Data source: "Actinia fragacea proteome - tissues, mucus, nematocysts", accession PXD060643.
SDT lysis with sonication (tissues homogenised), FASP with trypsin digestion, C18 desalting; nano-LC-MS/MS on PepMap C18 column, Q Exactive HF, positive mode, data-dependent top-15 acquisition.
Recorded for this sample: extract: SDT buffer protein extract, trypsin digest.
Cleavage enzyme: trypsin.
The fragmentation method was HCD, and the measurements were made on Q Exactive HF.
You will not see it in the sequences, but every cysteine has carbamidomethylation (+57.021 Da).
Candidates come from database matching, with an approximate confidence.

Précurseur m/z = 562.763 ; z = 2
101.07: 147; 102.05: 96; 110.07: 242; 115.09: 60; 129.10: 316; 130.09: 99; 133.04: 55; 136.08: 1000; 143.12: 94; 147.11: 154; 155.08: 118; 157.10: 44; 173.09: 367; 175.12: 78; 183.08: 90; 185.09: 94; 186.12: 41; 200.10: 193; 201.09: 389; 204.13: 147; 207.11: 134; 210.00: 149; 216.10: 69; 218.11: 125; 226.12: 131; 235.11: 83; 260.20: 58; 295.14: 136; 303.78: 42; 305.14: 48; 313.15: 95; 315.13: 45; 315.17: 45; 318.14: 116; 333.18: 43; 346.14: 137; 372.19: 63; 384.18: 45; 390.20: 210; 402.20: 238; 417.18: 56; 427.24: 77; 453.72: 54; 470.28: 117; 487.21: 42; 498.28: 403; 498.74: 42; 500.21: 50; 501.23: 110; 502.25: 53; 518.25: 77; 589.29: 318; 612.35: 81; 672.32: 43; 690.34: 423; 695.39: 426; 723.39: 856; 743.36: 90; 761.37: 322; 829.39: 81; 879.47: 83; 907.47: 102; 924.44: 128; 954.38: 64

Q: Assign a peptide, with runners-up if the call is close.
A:
1. EAYATAQGEGK, 0.99

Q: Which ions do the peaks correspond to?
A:
  101.07 immonium Q
  102.05 a1
  129.10 y1-H2O
  130.09 y1-NH3
  136.08 immonium Y
  147.11 y1
  173.09 a2
  183.08 b2-H2O
  186.12 y2-H2O
  200.10 int(AQ)
  201.09 b2
  204.13 y2
  207.11 int(AY-CO)
  235.11 int(AY)
  315.13 int(QGE)
  315.17 y3-H2O
  333.18 y3
  346.14 b3-H2O
  372.19 y4-H2O
  390.20 y4
  417.18 b4-H2O
  453.72 y9-H2O^2
  501.23 y5-NH3
  518.25 y5
  589.29 y6
  672.32 y7-H2O
  690.34 y7
  743.36 y8-H2O
  761.37 y8
  924.44 y9